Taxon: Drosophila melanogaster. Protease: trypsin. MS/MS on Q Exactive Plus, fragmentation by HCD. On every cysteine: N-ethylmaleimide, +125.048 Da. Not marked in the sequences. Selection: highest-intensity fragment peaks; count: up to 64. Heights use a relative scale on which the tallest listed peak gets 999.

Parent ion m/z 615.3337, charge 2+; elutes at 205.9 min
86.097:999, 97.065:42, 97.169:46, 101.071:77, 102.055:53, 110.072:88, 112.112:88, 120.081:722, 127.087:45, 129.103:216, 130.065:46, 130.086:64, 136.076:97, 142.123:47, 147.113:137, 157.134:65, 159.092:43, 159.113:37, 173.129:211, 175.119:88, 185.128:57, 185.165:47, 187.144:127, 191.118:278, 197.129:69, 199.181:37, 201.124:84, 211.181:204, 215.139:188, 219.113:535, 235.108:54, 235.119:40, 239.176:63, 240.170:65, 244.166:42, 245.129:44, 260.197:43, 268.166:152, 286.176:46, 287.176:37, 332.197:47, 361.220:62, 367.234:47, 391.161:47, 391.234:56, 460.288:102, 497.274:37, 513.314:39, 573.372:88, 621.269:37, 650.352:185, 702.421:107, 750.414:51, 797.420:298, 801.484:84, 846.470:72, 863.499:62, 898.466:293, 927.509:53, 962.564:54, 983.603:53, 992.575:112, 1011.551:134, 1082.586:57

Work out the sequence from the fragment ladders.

Converting the precursor at m/z 615.3337 (2+) to neutral mass gives 1228.653 Da.

y fragments, read from the C-terminus, starting with one water and one proton (19.018):
y1 147.113: +128.095 = K
y2 260.197: +113.084 = L/I
y? 650.352: +390.155 = a stretch that the mass alone does not identify
y? 797.420: +147.068 = F
y? 898.466: +101.046 = T
y? 1011.551: +113.085 = L/I
y? 1082.586: +71.035 = A
Last y -> MH+ (whole peptide): 147.07 = F

Take a proton (1.007) as the start and read the b series from the N-terminus:
b2 219.113: +218.106 = possibly A + F
b3 332.197: +113.084 = L/I

Putting the steps together: FALTF[gap 390.155]LK. This is not a full sequence. I and L are not distinguished.

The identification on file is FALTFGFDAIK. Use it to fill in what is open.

390.155 = GFDA (calculated 390.154)
Whole peptide: calculated 1228.649 Da, measured 1228.653.

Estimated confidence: 0.99
Interpreted peaks: immonium L/I (86.10), immonium F (120.08), b2 (219.11), y7 (797.42), y8 (898.47), a2 (191.12), y1-H2O (129.10), int. LT (215.14), y6 (650.35), int. ALT-H2O (268.17), y1 (147.11), y9 (1011.55), int. LT-CO (187.14), int. LT-H2O (197.13), int. AL-CO (157.13), y1-NH3 (130.09), int. AL (185.13), y10 (1082.59), int. GFDA (391.16), b3 (332.20), int. ALT (286.18), y2 (260.20), y9-H2O^2 (497.27)